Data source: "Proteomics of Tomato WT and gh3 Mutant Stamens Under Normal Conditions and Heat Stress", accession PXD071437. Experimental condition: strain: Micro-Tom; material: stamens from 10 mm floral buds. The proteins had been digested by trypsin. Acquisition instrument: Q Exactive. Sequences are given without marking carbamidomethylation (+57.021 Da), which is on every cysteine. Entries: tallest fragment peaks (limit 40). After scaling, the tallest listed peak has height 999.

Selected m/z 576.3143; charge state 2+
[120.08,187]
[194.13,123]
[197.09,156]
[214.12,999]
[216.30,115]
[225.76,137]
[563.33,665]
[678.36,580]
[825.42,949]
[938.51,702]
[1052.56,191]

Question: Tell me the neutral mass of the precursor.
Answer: 1150.614 Da, which is the difference m/z − 1.00728 multiplied by 2.

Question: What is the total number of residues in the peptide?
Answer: 9 residues in total.

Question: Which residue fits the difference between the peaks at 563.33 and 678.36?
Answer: Gap 115.03: aspartate (D), residue mass 115.03.

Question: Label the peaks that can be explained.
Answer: y4 563.33 | y5 678.36 | y6 825.42 | y7 938.51 | y8 1052.56 | b2 214.12 | b2-NH3 197.09 | imm F 120.08

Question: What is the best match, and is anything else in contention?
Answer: VNLFDLFQR, probability 99%